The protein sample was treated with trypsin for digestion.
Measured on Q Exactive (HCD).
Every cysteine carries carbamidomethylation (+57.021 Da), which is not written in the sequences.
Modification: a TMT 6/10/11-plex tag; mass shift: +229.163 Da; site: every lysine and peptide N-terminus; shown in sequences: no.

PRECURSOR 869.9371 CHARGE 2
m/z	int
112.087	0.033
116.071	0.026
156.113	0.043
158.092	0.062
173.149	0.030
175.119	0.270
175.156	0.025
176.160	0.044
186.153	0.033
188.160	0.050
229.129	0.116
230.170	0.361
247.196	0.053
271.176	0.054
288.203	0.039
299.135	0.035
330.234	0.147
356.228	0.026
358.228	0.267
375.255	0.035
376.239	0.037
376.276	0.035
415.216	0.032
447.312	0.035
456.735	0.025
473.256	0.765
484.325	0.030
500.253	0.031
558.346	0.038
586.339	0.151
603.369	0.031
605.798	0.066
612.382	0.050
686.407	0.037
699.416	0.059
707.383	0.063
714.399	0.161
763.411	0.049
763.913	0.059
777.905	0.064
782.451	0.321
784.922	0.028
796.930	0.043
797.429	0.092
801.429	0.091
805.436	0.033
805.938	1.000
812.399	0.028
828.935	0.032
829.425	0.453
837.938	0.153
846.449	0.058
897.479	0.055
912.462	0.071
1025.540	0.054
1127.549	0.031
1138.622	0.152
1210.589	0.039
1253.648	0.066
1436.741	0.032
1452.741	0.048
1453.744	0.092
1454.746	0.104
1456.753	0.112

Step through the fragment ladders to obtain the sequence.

The precursor is at m/z 869.9371, its charge is 2+, and its neutral mass is 1737.860 Da.

y series from the C-terminal end, starting value H2O + H+ (19.018):
y1 175.119: +156.101 = R
y2 288.203: +113.084 = L/I
y? 763.411: +475.208 = a stretch of undetermined residues
Mass difference, last y ion to MH+: 975.46 = a stretch of undetermined residues

From the N-terminus, the b series, with one proton (1.007) as its origin:
b1 358.228: +357.221 = Q with the terminal +229.16
b2 473.256: +115.028 = D
b3 586.339: +113.083 = L/I
b4 714.399: +128.060 = Q
b5 829.425: +115.026 = D

Given the precursor mass, the b ion at 829.425 and the y ion at 763.411 break bonds that are 147.04 apart: M(+15.99)

Sequence with mass gaps: QDLQDM(+15.99)[475.208 Da]LR. Each L may be isoleucine.

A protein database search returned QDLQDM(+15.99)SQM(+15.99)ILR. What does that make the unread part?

475.208 = SQM(+15.99)I (calculated 475.210)
Whole peptide: calculated 1737.859 Da, measured 1737.860.

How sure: confident, 99%
Fragment annotation:
Imm-R-17: 112.087
y1-17: 158.092
y1: 175.119
whole tag: 230.170
y2-17: 271.176
y2: 288.203
a1: 330.234
b1: 358.228
b2: 473.256
y4-64: 484.325
a3: 558.346
b3: 586.339
y5-64: 612.382
a4: 686.407
y6-64: 699.416
b4: 714.399
y6: 763.411
a5: 801.429
b5-17: 812.399
b5: 829.425
precursor-64^2+: 837.938
y7-64: 846.449
b6-64: 912.462
b8-64: 1127.549